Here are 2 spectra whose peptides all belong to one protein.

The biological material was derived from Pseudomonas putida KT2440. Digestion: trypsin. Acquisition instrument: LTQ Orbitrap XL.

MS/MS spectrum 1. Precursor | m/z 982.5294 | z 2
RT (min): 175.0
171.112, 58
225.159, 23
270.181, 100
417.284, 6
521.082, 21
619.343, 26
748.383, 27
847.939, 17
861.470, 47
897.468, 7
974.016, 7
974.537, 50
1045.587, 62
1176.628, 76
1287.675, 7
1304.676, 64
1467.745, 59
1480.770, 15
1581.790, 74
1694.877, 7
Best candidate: VAVLNYQMALLESDAAKK, confident
Ion assignments: 417.284 (y4) | 619.343 (y6) | 748.383 (y7) | 861.470 (y8) | 974.537 (y9) | 1045.587 (y10) | 1176.628 (y11) | 1304.676 (y12) | 1467.745 (y13) | 1581.790 (y14) | 1694.877 (y15) | 847.939 (y15^2) | 897.468 (y16^2) | 171.112 (b2) | 270.181 (b3) | 1287.675 (y12-17) | 974.016 (parent-17^2)

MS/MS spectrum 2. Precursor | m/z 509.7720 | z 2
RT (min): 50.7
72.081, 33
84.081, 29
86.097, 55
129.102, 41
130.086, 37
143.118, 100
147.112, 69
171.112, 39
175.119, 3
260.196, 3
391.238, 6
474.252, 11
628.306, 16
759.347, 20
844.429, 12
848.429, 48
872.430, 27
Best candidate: AVADRDMLK, confident
Ion assignments: 147.112 (y1) | 260.196 (y2) | 391.238 (y3) | 848.429 (y7) | 474.252 (y8^2) | 171.112 (b2) | 628.306 (b6) | 759.347 (b7) | 872.430 (b8) | 129.102 (y1-18) | 130.086 (y1-17) | 143.118 (a2) | 844.429 (a8) | 72.081 (immonium V) | 84.081 (immonium K-17) | 86.097 (immonium L/I)

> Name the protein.
Skp-like protein (PP_1600, Q88MH1).

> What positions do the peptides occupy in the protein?
VAVLNYQMALLESDAAKK (25-42), AVADRDMLK (110-118).

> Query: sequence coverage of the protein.
16% of the protein: 27 of 167 residues.